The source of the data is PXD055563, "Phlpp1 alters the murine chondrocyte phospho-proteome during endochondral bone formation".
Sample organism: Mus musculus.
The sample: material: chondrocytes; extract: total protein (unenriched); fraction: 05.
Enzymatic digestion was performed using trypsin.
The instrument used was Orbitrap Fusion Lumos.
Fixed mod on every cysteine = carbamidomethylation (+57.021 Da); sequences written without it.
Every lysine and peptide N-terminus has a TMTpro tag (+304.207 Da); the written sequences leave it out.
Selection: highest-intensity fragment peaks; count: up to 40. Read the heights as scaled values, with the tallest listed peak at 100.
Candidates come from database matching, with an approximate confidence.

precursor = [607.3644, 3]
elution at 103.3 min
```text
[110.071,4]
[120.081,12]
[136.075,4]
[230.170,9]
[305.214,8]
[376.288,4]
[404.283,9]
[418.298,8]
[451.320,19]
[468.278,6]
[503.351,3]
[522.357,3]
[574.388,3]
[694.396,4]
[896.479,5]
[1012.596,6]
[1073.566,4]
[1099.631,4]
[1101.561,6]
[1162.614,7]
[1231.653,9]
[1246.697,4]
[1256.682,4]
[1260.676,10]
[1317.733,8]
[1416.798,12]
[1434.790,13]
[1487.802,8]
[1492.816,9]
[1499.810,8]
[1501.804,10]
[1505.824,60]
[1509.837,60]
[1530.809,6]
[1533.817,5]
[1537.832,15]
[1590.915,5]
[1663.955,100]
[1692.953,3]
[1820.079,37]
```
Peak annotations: 451.320 y1 | 1012.596 y6 | 1099.631 y7 | 1246.697 y8 | 1317.733 y9 | 1416.798 y10 | 404.283 b1 | 503.351 b2 | 574.388 b3 | 1256.682 b9 | 376.288 a1 | 1820.079 prec | 120.081 immonium F | 305.214 tag ion
Likeliest peptide: VVAFSPVTELK, carrying a sodium ion in place of a proton (+21.982 Da) at an undetermined site
Reliability: good
Protein: ATP-dependent 6-phosphofructokinase, liver type (Pfkl, P12382)
Residues: 716-726
Protein's organism: Mus musculus
Neutral mass: 1819.071 Da